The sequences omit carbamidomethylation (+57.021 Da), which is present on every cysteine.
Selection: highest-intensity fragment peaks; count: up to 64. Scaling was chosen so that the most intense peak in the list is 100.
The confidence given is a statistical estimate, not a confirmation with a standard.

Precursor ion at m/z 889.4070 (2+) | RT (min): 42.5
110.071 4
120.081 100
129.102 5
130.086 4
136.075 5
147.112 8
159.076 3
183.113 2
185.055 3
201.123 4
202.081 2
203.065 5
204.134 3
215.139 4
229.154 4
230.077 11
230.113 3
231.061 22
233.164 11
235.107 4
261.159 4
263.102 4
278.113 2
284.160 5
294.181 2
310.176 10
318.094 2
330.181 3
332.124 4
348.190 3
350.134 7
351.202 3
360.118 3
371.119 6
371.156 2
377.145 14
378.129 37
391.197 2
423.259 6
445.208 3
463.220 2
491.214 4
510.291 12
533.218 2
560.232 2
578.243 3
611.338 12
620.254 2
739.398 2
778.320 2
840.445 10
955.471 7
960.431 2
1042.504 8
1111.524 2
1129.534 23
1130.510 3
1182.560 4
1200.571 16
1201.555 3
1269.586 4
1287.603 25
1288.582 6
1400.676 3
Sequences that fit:
1. N(deam)DFLSASSDTQTSLYK (prob. 0.99)
Modifications: deamidation on N1
Explained intensity: 80%
Backbone bonds with an ion: 14 of 15
Protein match: Hydroxymethylglutaryl-CoA synthase, mitochondrial (HMGCS2, P54868)
Residues: 318-333
Organism: Homo sapiens
Measured neutral mass: 1776.799 Da
Stretches of unproven order: N1-D2
Peak assignments: 120.081 Imm-F, 129.102 y1-H2O, 130.086 y1-NH3, 136.075 Imm-Y, 147.112 y1, 159.076 int(SA), 183.113 int(LS-H2O), 201.123 int(LS), 203.065 a2, 230.113 int(TQ), 231.061 b2, 233.164 int(FL-CO), 235.107 int(DF-CO), 261.159 int(FL), 263.102 int(DF), 310.176 y2, 330.181 int(FLS-H2O), 348.190 int(FLS), 350.134 a3, 360.118 b3-H2O, 378.129 b3, 423.259 y3, 463.220 a4, 491.214 b4, 510.291 y4, 560.232 b5-H2O, 578.243 b5, 611.338 y5, 739.398 y6, 840.445 y7, 955.471 y8, 1042.504 y9, 1111.524 y10-H2O, 1129.534 y10, 1182.560 y11-H2O, 1200.571 y11, 1269.586 y12-H2O, 1287.603 y12, 1400.676 y13

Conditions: Source organism: Homo sapiens. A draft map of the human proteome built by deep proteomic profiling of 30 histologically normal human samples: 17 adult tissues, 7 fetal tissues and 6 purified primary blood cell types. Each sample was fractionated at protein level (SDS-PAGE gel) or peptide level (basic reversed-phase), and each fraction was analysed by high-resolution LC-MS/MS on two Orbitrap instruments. Experimental condition: clinical group: histologically normal; time: adult; material: liver; extract: basic reversed-phase peptide fractionation; method: basic reversed-phase fractionation, LTQ Orbitrap Velos; fraction: 18. The data were collected using HCD fragmentation.